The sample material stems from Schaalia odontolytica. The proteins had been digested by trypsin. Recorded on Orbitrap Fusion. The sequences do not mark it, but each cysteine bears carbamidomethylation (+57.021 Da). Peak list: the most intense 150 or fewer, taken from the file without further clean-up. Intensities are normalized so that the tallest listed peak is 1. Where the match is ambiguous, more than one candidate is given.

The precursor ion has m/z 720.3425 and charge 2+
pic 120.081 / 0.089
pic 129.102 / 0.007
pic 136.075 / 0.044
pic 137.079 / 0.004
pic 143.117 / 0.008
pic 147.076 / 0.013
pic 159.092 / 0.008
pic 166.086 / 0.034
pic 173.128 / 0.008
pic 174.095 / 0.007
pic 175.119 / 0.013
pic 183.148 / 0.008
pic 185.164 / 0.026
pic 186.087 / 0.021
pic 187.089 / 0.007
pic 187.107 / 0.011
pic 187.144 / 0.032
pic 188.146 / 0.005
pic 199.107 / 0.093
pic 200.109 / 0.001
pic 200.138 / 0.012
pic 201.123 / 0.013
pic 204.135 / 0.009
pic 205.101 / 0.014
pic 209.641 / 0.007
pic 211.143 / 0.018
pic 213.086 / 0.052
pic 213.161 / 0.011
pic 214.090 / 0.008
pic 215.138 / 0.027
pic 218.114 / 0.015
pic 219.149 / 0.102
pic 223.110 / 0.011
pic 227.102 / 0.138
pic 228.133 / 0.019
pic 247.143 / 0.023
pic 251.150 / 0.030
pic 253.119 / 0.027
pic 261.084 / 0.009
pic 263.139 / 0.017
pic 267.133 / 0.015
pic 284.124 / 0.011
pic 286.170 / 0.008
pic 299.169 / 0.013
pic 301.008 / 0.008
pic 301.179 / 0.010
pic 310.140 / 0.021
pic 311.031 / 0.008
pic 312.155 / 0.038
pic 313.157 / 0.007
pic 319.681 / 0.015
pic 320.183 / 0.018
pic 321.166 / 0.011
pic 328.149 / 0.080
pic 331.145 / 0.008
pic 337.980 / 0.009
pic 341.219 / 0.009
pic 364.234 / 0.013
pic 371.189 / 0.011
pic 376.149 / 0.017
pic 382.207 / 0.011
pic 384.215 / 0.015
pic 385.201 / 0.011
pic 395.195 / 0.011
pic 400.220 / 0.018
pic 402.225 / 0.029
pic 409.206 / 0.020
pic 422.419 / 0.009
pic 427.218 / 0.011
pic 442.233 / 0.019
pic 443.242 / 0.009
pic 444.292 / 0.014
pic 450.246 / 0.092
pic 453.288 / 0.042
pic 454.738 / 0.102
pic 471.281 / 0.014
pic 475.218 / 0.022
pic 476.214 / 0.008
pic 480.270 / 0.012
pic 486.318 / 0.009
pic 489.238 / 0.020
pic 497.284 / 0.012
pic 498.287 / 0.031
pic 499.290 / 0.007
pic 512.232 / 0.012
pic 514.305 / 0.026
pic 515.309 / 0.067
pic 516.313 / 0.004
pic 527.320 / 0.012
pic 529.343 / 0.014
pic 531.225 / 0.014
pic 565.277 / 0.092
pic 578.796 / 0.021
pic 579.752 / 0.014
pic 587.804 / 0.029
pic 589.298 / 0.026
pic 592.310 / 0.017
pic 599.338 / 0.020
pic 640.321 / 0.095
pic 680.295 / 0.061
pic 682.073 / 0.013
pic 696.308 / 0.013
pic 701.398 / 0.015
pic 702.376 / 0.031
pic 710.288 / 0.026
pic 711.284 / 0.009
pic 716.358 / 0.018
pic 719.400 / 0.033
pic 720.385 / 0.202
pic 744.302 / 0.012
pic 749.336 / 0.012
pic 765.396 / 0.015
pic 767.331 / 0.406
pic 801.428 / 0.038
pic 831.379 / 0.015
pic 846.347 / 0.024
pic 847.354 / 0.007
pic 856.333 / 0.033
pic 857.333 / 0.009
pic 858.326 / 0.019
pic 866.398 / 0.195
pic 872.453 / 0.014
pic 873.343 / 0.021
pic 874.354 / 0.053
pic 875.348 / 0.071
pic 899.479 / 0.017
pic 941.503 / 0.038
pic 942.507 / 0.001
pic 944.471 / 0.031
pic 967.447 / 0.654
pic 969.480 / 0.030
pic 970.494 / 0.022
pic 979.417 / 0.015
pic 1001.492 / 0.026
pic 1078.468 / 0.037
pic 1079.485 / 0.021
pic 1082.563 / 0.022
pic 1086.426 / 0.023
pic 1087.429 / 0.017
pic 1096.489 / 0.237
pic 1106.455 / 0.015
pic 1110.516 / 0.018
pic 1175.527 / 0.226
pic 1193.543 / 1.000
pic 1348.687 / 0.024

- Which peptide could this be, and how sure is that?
  FVPETVSDDAGFR 0.99

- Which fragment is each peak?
  175.119 y1 | 450.246 y4 | 565.277 y5 | 680.295 y6 | 767.331 y7 | 866.398 y8 | 967.447 y9 | 1096.489 y10 | 1193.543 y11 | 247.143 b2 | 475.218 y9-18(2+) | 1078.468 y10-18 | 1175.527 y11-18 | 219.149 a2 | 173.128 internal TV-28 | 187.107 internal VS | 199.107 internal PE-28 | 201.123 internal TV | 227.102 internal PE | 310.140 internal PET-18 | 328.149 internal PET | 427.218 internal VPET | 120.081 F immonium | 200.109 internal PE-28 13C

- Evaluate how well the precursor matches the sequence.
  theoretical_mz=720.3437; error=-1.7 ppm.

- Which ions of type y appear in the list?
  y1, y4, y5, y6, y7, y8, y9, y10 and y11.

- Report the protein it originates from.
  M18 family aminopeptidase (APY09_01540, A0A0V8RYF4), residues 70 to 82.

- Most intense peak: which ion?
  m/z 1193.543 = y11; the last 11 residues (PETVSDDAGFR), charge 1+.